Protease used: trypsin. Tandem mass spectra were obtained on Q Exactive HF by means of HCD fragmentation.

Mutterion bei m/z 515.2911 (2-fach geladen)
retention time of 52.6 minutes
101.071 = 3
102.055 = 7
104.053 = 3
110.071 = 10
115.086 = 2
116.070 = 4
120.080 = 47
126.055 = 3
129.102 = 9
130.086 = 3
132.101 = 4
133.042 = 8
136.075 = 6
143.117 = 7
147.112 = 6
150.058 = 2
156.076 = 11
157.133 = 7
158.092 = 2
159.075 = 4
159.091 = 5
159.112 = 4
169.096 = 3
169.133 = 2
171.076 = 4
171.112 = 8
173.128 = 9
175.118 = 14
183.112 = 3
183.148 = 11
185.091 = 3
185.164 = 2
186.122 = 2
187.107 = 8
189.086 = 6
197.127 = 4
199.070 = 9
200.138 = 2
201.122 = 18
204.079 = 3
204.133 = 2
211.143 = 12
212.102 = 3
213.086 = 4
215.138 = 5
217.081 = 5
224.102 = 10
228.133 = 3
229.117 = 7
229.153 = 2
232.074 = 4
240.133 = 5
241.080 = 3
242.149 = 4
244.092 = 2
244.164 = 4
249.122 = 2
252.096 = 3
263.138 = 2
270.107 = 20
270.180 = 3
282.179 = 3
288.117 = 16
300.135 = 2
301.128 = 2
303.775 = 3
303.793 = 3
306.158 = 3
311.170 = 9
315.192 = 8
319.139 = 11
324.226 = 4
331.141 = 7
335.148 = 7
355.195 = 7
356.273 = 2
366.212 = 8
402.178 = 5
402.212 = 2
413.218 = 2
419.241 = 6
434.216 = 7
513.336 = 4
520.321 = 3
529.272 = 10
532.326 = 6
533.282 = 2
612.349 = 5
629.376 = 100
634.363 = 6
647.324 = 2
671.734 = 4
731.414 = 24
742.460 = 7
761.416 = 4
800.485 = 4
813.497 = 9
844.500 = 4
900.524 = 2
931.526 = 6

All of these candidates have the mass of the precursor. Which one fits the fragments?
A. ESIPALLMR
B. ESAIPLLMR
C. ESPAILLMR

Select B (ESAIPLLMR). b and y ion matches: 7 for A, 11 for B and 7 for C.

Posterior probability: 0.99
What each peak is: [(629.376, "y5"), (270.107, "b3-H2O"), (288.117, "b3"), (175.118, "y1"), (199.070, "b2-H2O"), (813.497, "y7"), (315.192, "y5^2"), (102.055, "a1"), (742.460, "y6"), (189.086, "a2"), (532.326, "y4"), (419.241, "y3"), (217.081, "b2"), (612.349, "y5-NH3"), (324.226, "int(IPL)"), (282.179, "int(AIP)"), (306.158, "y2"), (104.053, "imm. M"), (402.212, "y3-NH3"), (158.092, "y1-NH3"), (900.524, "y8")]